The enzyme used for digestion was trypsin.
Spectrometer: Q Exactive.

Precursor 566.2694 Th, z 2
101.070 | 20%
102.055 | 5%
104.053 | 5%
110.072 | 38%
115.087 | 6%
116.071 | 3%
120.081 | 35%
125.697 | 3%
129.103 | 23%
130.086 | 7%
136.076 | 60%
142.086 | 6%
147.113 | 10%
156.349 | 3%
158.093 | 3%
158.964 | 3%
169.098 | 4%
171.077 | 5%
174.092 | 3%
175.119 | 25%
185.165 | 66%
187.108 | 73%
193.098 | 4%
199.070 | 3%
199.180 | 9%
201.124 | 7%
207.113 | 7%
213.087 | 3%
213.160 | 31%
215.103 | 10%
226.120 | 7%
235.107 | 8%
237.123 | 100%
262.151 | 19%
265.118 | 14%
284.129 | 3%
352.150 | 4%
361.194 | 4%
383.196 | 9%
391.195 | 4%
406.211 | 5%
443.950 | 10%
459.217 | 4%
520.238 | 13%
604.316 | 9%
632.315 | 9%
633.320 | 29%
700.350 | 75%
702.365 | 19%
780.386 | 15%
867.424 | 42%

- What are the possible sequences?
  TYSFIEESR
Est. probability: 0.99

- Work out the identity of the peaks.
  102.06: Imm-E | 120.08: Imm-F | 136.08: Imm-Y | 158.09: y1-NH3 | 175.12: y1 | 207.11: internal SF-CO | 235.11: internal SF | 237.12: a2 | 262.15: y2 | 265.12: b2 | 352.15: b3 | 391.20: y3 | 520.24: y4 | 633.32: y5 | 780.39: y6 | 867.42: y7

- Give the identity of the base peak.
  m/z 237.123, ion a2, the first 2 residues (TY), charge 1+, minus CO.

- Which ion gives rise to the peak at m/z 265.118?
  The peak at m/z 265.118 comes from b2, that is, the first 2 residues (TY), charge 1+.

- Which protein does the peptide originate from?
  Phosphotransferase (FUT82_16225, A0A0B7GZH8, Treponema phagedenis), residues 115 to 123.

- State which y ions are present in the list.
  y1, y2, y3, y4, y5, y6 and y7.